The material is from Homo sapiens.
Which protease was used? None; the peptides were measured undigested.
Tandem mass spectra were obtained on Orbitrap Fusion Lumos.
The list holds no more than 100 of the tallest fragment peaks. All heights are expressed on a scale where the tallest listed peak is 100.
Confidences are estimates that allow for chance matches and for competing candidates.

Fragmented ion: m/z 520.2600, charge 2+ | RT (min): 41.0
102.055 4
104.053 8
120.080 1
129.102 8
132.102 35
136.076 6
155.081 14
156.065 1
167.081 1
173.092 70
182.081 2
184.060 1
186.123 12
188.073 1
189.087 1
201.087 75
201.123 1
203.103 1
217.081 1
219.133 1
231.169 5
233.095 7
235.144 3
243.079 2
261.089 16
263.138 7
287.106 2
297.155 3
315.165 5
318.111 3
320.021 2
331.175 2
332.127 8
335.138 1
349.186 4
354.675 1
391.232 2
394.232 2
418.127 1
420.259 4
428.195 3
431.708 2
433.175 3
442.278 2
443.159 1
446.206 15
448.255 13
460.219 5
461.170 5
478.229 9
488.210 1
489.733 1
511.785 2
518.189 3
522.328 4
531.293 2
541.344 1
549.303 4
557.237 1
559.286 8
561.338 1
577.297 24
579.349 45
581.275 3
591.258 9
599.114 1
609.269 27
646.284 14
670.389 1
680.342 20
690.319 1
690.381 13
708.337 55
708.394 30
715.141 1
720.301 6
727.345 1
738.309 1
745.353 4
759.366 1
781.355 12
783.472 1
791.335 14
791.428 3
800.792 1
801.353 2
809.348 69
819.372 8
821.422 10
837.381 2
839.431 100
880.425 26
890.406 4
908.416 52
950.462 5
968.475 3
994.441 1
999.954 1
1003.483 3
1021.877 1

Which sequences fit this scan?
AEMEGKYVI [near certain, 99%]

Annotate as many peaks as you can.
102.055,imm. E
104.053,imm. M
132.102,y1
136.076,imm. Y
173.092,a2
186.123,int GK
201.087,b2
231.169,y2
233.095,int EM-28
235.144,int YV-28
243.079,int EM-18
261.089,int EM
263.138,int YV
297.155,int EGK-18
315.165,int EGK
318.111,int MEG
332.127,b3
349.186,int GKY
391.232,int KYV
394.232,y3
433.175,a4
443.159,b4-18
446.206,int MEGK
448.255,int GKYV
461.170,b4
478.229,int EGKY
518.189,b5
522.328,y4
579.349,y5
646.284,b6
690.381,y6-18
708.394,y6
781.355,a7
791.335,b7-18
809.348,b7
821.422,y7-18
839.431,y7
880.425,a8
890.406,b8-18
908.416,b8
950.462,y8-18
968.475,y8